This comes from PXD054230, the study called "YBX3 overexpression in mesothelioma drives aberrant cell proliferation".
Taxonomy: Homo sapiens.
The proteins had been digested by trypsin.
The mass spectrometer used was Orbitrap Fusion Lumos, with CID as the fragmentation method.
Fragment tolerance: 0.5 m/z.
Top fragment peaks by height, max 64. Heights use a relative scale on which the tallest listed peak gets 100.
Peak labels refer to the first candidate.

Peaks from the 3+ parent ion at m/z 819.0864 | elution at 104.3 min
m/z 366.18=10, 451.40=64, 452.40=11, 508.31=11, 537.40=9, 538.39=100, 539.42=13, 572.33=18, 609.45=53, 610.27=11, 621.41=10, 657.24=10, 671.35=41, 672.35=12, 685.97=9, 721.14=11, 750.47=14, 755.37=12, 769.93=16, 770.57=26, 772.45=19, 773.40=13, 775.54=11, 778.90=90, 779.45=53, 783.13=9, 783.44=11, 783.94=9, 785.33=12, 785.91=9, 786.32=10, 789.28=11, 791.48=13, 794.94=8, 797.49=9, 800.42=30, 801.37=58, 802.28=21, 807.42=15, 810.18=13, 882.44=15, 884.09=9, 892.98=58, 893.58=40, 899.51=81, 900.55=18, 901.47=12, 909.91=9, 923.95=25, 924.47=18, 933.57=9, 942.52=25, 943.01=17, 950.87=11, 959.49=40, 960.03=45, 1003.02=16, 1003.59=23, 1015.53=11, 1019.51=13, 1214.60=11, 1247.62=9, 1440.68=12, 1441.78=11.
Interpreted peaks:
y1 +K[+304.2071]: 451.40
y2 +S: 538.39
y3 +A: 609.45
y4 +Y: 772.45
y6 +NE: 1015.53
y6 2+: 508.31
y8 2+ +LI: 621.41
y9 2+ +E: 685.97
y10 2+ +E: 750.47
y11 2+ +G: 778.90
y13 2+ +EV: 892.98
y14 2+ +V: 942.52
b5: 572.33
b6 +V: 671.35
b7 +E: 800.42
b8 +V: 899.51
b11 +GEE: 1214.60
b13 +LI: 1440.68
b13 2+: 721.14
b16 2+ +NEY: 923.95
b17 2+ +A: 959.49
b18 2+ +S: 1003.02
y14-H2O 2+: 933.57
b7-NH3: 783.44
b8-NH3: 882.44
y1 M+1: 452.40
y2 M+1: 539.42
y3 M+1: 610.27
b6 M+1: 672.35
y4 M+1: 773.40
b8 M+1: 900.55
b13 M+1: 1441.78
Leading candidate: NSEQIVEVGEELINEYASK[+304.2071] - 99%
Modifications: a TMTpro tag on K19 | Calculated mass: 2454.2451 Da | Mass error: -3.1 ppm | Matched intensity: 61% | Backbone bonds with an ion: 12 of 18 | Organism: Homo sapiens | Measured neutral mass: 2454.237 Da